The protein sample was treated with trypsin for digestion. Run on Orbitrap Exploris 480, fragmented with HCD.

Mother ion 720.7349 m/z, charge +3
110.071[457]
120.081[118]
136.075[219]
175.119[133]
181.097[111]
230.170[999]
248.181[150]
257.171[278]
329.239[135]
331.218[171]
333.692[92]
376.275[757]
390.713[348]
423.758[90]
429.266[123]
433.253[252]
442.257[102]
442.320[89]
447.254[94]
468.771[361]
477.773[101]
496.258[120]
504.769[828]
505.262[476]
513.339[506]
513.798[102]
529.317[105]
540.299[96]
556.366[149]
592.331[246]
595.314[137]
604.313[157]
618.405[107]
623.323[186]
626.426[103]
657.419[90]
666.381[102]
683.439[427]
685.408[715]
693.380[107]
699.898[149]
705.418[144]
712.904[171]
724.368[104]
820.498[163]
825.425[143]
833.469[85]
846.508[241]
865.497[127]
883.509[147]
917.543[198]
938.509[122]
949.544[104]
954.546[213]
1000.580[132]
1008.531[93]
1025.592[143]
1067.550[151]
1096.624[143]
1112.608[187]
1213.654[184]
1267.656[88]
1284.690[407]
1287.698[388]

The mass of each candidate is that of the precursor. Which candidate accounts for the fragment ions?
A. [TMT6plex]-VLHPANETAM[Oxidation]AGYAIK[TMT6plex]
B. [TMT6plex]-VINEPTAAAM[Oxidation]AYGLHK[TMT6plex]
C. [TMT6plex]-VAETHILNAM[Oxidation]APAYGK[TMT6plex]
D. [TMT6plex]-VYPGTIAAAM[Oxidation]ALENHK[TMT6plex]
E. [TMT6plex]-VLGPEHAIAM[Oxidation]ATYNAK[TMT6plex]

Candidate B: [TMT6plex]-VINEPTAAAM[Oxidation]AYGLHK[TMT6plex].

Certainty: 99%
Peaks accounted for: {"110.071": "imm(H)", "136.075": "imm(Y)", "230.170": "tag ion", "257.171": "y2^2+", "329.239": "b1", "376.275": "y1", "423.758": "y5^2+", "442.320": "b2", "513.339": "y2", "556.366": "b3", "595.314": "y9-17^2+", "626.426": "y3", "683.439": "y4", "685.408": "b4", "846.508": "y5", "865.497": "b6-18", "883.509": "b6", "917.543": "y6", "954.546": "b7", "1000.580": "y7-64", "1025.592": "b8", "1096.624": "b9"}